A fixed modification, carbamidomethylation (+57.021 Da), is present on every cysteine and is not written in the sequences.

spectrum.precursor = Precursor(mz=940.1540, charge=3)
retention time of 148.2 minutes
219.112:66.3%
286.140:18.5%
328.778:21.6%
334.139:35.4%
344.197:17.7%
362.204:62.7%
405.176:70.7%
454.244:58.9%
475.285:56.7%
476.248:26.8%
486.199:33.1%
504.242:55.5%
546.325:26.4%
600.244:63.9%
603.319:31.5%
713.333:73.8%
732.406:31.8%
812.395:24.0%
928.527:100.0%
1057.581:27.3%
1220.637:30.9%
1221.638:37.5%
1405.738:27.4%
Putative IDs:
- AFADVVPSWDNIVIAYEPVWAIGTGK, 90%
Mods: none | Theoretical neutral mass: 2817.4378 Da | Error: +0.9 ppm | Backbone bonds with an ion: 11 of 25 | Protein: Triosephosphate isomerase, chloroplastic (LOC100798459, C6TK33) | Observed mass: 2817.440 Da | Residues whose order the peaks leave open: A1-F2, A3-D4, P7-A15, P18-V19, G23-K26
Fragment matches: 362.204 y4, 475.285 y5, 546.325 y6, 732.406 y7, 928.527 y9, 1057.581 y10, 1220.637 y11, 219.112 b2, 405.176 b4, 504.242 b5, 603.319 b6, 344.197 y4-H2O, 476.248 a5, 286.140 int. ADV, 334.139 int. FAD, 454.244 int. PVWA, 486.199 int. PSWD, 600.244 int. PSWDN, 1221.638 y11+i

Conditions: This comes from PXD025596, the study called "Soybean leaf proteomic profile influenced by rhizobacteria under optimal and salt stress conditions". Sampled organism(s): Glycine max. Recorded for this sample: material: leaf; setting: growth chamber, vermiculite; time: 28 days after planting. Enzyme: trypsin. Instrument used: Q Exactive HF.